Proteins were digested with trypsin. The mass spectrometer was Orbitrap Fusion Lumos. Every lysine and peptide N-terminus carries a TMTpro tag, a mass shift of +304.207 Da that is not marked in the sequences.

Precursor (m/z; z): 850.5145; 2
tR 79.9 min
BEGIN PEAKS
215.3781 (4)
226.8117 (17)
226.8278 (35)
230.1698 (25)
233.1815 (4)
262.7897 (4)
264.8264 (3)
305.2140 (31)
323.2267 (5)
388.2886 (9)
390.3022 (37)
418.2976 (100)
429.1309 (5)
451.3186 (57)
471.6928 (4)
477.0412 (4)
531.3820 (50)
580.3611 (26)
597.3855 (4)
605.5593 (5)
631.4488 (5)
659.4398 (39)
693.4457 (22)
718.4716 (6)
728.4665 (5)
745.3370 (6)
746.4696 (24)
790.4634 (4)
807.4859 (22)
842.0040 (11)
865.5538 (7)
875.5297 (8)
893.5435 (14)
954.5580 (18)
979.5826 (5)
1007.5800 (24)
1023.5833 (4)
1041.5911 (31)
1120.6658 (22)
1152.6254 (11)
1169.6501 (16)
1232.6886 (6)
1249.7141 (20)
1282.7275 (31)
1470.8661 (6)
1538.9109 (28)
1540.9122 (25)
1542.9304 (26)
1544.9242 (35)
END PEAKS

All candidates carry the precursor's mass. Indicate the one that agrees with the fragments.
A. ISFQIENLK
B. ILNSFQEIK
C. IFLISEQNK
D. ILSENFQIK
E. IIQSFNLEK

E, namely IIQSFNLEK. The number of matched b and y ions is 6 for A, 8 for B, 4 for C, 6 for D and 16 for E.

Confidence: 99%
Annotated peaks: 418.2976 (b1) | 451.3186 (y1) | 531.3820 (b2) | 659.4398 (b3) | 390.3022 (a1) | 305.2140 (tag ion) | 1282.7275 (y8) | 1041.5911 (y6) | 580.3611 (y2) | 746.4696 (b4) | 1007.5800 (b6) | 807.4859 (y4) | 693.4457 (y3) | 1120.6658 (b7) | 1249.7141 (b8) | 954.5580 (y5) | 1169.6501 (y7) | 893.5435 (b5) | 1152.6254 (y7-NH3) | 842.0040 (parent-NH3²⁺) | 875.5297 (b5-H2O) | 718.4716 (a4) | 1232.6886 (b8-NH3) | 631.4488 (a3) | 979.5826 (a6) | 728.4665 (b4-H2O) | 790.4634 (y4-NH3) | 1023.5833 (y6-H2O)